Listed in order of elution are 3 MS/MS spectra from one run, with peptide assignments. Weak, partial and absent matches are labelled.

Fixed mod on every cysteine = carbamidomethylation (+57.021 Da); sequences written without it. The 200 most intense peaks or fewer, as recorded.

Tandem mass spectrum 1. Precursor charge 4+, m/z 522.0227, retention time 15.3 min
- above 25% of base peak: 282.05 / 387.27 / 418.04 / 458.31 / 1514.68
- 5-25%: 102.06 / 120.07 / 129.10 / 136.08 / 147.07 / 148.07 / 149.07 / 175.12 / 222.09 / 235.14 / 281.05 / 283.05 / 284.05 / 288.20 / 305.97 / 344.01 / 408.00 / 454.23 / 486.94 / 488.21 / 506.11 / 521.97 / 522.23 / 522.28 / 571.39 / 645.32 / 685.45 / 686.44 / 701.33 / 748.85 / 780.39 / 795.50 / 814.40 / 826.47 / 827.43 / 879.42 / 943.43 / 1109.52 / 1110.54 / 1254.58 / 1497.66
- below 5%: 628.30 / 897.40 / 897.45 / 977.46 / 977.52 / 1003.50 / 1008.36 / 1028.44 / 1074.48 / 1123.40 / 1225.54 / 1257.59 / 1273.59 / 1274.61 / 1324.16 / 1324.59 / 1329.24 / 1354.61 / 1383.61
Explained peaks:
* 288.20 = y2
* 387.27 = y3
* 458.31 = y4
* 571.39 = y5
* 685.45 = y6
* 1109.52 = b9
* 1514.68 = b12
* 814.40 = b13^2
* 977.46 = b8-H2O
* 1254.58 = b10-H2O
* 1383.61 = b11-NH3
* 1497.66 = b12-NH3
* 748.85 = b12-H2O^2
* 102.06 = a1
* 136.08 = immonium Y
First choice: EKHEKDEVNYQNIAVLR - 0.90
Mods: none
Theoretical neutral mass: 2084.0651 Da
Bonds covered: 6 of 16

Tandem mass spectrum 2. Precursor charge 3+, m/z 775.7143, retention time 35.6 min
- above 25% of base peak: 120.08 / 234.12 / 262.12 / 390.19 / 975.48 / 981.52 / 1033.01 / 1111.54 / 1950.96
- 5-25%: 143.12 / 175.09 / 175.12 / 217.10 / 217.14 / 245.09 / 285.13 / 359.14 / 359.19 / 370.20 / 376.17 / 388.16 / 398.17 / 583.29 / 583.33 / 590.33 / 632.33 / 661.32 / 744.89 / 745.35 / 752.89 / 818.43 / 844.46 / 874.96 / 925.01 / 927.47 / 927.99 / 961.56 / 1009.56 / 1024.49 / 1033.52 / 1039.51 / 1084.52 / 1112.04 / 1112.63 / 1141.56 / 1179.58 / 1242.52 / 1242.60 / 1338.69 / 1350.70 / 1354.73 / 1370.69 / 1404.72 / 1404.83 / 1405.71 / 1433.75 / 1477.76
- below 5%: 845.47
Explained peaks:
* 390.19 = y4
* 844.46 = y9
* 981.52 = y10
* 1404.72 = y13
* 975.48 = y18^2
* 262.12 = b2
* 376.17 = b3
* 245.09 = b2-NH3
* 359.14 = b3-NH3
* 234.12 = a2
* 398.17 = internal NPAD
* 120.08 = immonium F
* 845.47 = y9 iso1
First choice: NFNPADYVFYLHAIAAQGEGK - 0.90
Mods: none
Theoretical neutral mass: 2324.1226 Da
Bonds covered: 6 of 20

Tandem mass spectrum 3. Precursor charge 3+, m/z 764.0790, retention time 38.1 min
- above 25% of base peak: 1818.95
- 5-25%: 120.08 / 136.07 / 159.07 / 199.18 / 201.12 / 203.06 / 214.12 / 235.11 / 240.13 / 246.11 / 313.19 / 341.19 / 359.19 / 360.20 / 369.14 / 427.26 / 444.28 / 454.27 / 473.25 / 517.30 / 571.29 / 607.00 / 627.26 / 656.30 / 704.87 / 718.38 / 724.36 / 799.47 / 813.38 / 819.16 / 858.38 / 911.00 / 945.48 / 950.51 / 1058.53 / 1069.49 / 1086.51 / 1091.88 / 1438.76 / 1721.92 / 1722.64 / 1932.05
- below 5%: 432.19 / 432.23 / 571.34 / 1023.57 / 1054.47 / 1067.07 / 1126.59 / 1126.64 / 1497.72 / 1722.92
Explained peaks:
* 1721.92 = y16
* 1818.95 = y17
* 1932.05 = y18
* 159.07 = b2
* 246.11 = b3
* 359.19 = b4
* 945.48 = y8-NH3
* 473.25 = y8-NH3^2
* 341.19 = b4-H2O
* 454.27 = b5-H2O
* 235.11 = internal SF
* 120.08 = immonium F
* 1722.92 = y16 iso1
First choice: SASLLPPNAGLLGHFTSFVFSK - 0.60

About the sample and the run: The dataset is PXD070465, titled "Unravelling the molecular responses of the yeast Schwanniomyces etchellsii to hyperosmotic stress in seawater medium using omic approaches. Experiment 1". Recorded for this sample: organism: Schwanniomyces etchellsii; strain: CECT 11406; material: yeast cells. Protease used: trypsin. Run on TripleTOF 6600+.